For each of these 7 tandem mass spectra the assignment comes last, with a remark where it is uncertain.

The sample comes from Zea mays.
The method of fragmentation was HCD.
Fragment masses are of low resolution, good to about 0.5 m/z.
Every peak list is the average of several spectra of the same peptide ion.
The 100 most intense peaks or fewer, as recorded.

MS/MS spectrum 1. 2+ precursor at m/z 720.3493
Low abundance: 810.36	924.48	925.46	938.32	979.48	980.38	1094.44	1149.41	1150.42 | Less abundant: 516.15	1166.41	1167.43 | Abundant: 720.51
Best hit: REDDFFQIDVR
Confidence: 90%
Other possibilities: none in contention
Chemical formula: C63H94N18O21; Residues whose order the peaks leave open: R1-D4, I8-D9, V10-R11
Explained peaks: [(924.48, "y7"), (516.15, "b4"), (810.36, "b6 +FF"), (938.32, "b7 +Q"), (1166.41, "b9 +ID"), (1149.41, "b9-NH3"), (925.46, "y7 isotope"), (1150.42, "b9-NH3 isotope"), (1167.43, "b9 isotope")]

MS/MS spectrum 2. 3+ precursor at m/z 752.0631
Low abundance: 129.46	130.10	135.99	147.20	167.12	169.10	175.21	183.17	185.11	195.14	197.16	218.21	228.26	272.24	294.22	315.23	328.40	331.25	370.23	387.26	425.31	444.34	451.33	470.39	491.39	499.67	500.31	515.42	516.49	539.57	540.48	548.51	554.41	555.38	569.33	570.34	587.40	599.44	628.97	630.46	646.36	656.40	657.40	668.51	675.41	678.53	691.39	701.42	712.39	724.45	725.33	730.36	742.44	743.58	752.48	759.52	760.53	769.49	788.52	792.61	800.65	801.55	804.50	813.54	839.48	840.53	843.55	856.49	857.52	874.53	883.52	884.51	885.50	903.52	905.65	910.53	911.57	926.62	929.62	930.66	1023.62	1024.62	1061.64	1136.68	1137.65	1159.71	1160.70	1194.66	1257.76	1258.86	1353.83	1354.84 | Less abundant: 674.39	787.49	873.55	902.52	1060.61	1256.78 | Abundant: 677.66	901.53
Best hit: RDDLSSLNPPVMEGLDALLAK
Confidence: 99%
Other possibilities: none in contention
Chemical formula: C97H164N26O33S; Residues whose order the peaks leave open: R1-D2
Explained peaks: [(147.20, "y1 +K"), (218.21, "y2 +A"), (331.25, "y3 +L"), (444.34, "y4 +L"), (515.42, "y5 +A"), (630.46, "y6 +D"), (743.58, "y7 +L"), (800.65, "y8 +G"), (929.62, "y9 +E"), (1060.61, "y10 +M"), (1159.71, "y11 +V"), (1256.78, "y12 +P"), (628.97, "y12^2"), (1353.83, "y13 +P"), (677.66, "y13^2"), (272.24, "b2 +RD"), (387.26, "b3 +D"), (500.31, "b4 +L"), (587.40, "b5 +S"), (294.22, "b5^2"), (674.39, "b6 +S"), (787.49, "b7 +L"), (901.53, "b8 +N"), (1194.66, "b11 +PPV"), (370.23, "b3-NH3"), (569.33, "b5-H2O"), (656.40, "b6-H2O"), (769.49, "b7-H2O"), (883.52, "b8-H2O"), (884.51, "b8-NH3"), (759.52, "a7"), (873.55, "a8"), (516.49, "y5 isotope"), (675.41, "b6 isotope"), (788.52, "b7 isotope"), (801.55, "y8 isotope"), (885.50, "b8-NH3 isotope"), (902.52, "b8 isotope"), (930.66, "y9 isotope"), (1061.64, "y10 isotope"), (1160.70, "y11 isotope"), (1257.76, "y12 isotope"), (1354.84, "y13 isotope")]

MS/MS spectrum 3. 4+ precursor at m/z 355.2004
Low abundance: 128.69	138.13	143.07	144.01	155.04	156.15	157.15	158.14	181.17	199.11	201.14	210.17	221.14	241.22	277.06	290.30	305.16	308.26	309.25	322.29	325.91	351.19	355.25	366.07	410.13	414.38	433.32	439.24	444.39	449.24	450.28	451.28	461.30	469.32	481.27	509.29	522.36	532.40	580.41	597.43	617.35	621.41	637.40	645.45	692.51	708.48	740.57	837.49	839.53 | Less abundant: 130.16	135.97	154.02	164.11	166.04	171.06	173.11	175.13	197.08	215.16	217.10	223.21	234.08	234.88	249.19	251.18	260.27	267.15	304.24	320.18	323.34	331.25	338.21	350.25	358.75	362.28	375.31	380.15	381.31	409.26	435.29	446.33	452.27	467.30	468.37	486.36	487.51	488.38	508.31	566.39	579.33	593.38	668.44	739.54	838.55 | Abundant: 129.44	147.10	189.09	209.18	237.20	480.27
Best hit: LSEIHVAAEHALK
Confidence: 99%
Other possibilities: none in contention
Chemical formula: C63H104N18O19; Residues whose order the peaks leave open: L1-S2, E3-I4
Explained peaks: [(147.10, "y1 +K"), (260.27, "y2 +L"), (331.25, "y3 +A"), (468.37, "y4 +H"), (597.43, "y5 +E"), (668.44, "y6 +A"), (739.54, "y7 +A"), (838.55, "y8 +V"), (488.38, "y9^2 +H"), (201.14, "b2 +LS"), (451.28, "y4-NH3"), (469.32, "y4 isotope"), (740.57, "y7 isotope"), (839.53, "y8 isotope")]

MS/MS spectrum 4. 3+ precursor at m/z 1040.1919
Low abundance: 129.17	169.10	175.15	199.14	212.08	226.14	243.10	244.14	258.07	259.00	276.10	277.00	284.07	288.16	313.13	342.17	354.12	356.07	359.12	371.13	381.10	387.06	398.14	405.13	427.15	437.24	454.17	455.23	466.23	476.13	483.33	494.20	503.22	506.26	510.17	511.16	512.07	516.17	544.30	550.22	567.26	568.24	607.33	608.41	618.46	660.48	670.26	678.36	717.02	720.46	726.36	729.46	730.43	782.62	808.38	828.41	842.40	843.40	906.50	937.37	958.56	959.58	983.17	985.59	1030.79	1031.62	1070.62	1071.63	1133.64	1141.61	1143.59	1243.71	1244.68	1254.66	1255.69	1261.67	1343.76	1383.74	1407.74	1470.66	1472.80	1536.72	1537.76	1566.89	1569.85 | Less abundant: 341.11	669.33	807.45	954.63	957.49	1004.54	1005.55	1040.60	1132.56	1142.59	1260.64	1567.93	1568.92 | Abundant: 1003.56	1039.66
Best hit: QNQTIDKPEEATIIEM[+15.9949]Q[+0.9840]EPVSLTFALR
Confidence: 95%
Other possibilities: none in contention
Chemical formula: C135H220N34O48S; Protein: Proliferating cell nuclear antigen (PCNA, Q43266); Protein positions: 184-210; Taxon: Zea mays; Residues whose order the peaks leave open: Q1-N2, T4-K7, P8-A11, I13-Q17
Explained peaks: [(175.15, "y1 +R"), (288.16, "y2 +L"), (359.12, "y3 +A"), (506.26, "y4 +F"), (607.33, "y5 +T"), (720.46, "y6 +L"), (807.45, "y7 +S"), (906.50, "y8 +V"), (1003.56, "y9 +P"), (1132.56, "y10 +E"), (243.10, "b2 +QN"), (371.13, "b3 +Q"), (828.41, "b7"), (1254.66, "b11"), (678.36, "b12^2 +T"), (1472.80, "b26^2"), (341.11, "y3-H2O"), (1243.71, "y11-H2O"), (226.14, "b2-NH3"), (354.12, "b3-NH3"), (608.41, "y5 isotope"), (808.38, "y7 isotope"), (1004.54, "y9 isotope"), (1133.64, "y10 isotope")]

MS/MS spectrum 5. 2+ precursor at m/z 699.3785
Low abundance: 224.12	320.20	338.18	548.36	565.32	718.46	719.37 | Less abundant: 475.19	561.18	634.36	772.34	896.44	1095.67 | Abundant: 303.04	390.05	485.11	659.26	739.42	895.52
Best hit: [+42.0106]-MESLGVLLLHPF
Confidence: 90%
Other possibilities: none in contention
Chemical formula: C66H104N14O17S; Residues whose order the peaks leave open: M1-E2, G5-V6, L8-F12
Explained peaks: [(739.42, "y6"), (895.52, "y8 +GV"), (1095.67, "y10 +SL"), (548.36, "y10^2"), (303.04, "b2 +[+42.0106]-ME"), (390.05, "b3 +S"), (659.26, "b6 +LGV"), (772.34, "b7 +L"), (485.11, "b4-H2O"), (475.19, "a4"), (896.44, "y8 isotope")]

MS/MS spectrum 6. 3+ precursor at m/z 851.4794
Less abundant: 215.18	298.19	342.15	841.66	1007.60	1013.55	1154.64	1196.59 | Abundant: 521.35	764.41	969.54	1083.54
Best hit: QGLVLRNPYITTLNVFQAYTLK
Confidence: 90%
Other possibilities: none in contention
Chemical formula: C119H190N30O32; Protein: Phosphoenolpyruvate carboxylase 1 (PEP1, P04711); Protein positions: 889-910; Taxon: Zea mays; Residues whose order the peaks leave open: Q1-Y9, F16-Q17, A18-K22
Explained peaks: [(298.19, "y5^2"), (969.54, "y8 +VFQ"), (1083.54, "y9 +N"), (1196.59, "y10 +L"), (521.35, "b9^2"), (1154.64, "b10 +I"), (841.66, "b15^2"), (764.41, "b7-NH3"), (1013.55, "a9")]

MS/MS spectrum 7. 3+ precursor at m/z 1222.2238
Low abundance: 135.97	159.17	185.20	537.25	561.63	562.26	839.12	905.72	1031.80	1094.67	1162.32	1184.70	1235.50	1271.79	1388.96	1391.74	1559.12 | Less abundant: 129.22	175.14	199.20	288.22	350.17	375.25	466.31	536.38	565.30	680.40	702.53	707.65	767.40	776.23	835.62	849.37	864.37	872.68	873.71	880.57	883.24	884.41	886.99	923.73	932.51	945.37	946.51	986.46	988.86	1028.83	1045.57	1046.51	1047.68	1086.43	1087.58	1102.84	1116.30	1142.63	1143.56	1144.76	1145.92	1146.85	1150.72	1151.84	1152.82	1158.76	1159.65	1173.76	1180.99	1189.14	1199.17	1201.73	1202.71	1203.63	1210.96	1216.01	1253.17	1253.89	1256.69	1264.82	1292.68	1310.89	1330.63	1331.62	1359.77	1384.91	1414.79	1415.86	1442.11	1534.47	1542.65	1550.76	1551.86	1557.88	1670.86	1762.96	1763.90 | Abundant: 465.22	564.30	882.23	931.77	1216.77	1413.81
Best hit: QTHDVSDNFDGMLN[+0.9840]IDVPDHPDGGSNALNVNSLR
Confidence: 55%
Other possibilities: Q[+0.9840]THDVSDNFDGMLNIDVPDHPDGGSNALNVNSLR, probability 25%; QTHDVSDN[+0.9840]FDGMLNIDVPDHPDGGSNALNVNSLR, probability 15%
Explained peaks under the best match: [(175.14, "y1 +R"), (288.22, "y2 +L"), (375.25, "y3 +S"), (702.53, "y6 +NVN"), (1201.73, "y12"), (1413.81, "y14 +PD"), (707.65, "y14^2"), (1550.76, "y15 +H"), (1762.96, "y17 +PD"), (882.23, "y17^2"), (931.77, "y18^2 +V"), (1045.57, "y20^2 +ID"), (1253.89, "y24^2"), (1384.91, "y26^2 +FD"), (1442.11, "y27^2 +N"), (1542.65, "y29^2 +SD"), (1184.70, "y12-NH3"), (465.22, "b4-NH3"), (564.30, "b5-NH3"), (1330.63, "b12-NH3"), (1670.86, "b15-H2O"), (988.86, "b28^3 or y19^2"), (466.31, "b4-NH3 isotope"), (565.30, "b5-NH3 isotope"), (1202.71, "y12 isotope"), (1331.62, "b12-NH3 isotope"), (1414.79, "y14 isotope"), (1551.86, "y15 isotope"), (1763.90, "y17 isotope")]